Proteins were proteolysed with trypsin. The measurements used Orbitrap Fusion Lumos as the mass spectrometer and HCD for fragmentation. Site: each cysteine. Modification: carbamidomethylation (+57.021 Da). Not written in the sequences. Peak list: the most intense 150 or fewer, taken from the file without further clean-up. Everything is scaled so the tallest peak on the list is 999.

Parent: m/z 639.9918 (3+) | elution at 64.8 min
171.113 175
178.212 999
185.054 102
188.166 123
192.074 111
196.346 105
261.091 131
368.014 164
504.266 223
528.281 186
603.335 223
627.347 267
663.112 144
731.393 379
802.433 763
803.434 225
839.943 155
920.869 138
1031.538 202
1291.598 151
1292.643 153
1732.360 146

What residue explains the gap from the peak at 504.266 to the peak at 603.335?
A residue mass of 99.068, that of valine (V), matches the observed gap of 99.069.

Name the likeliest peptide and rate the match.
  GLDK(+114.04)VMETQAQVDELK	confident

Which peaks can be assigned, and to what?
802.433: y7; 731.393: y6; 627.347: b5; 803.434: y7+i; 504.266: y4; 603.335: y5; 1031.538: y9; 528.281: b4; 171.113: b2; 261.091: internal-ME

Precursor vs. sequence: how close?
The deviation from the calculated m/z of 639.9911 is +1.2 ppm.

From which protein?
Vesicle-associated membrane protein 7 (VAMP7, P51809), residues 122 to 137.

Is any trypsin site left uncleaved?
No.

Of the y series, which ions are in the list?
y4, y5, y6, y7 and y9.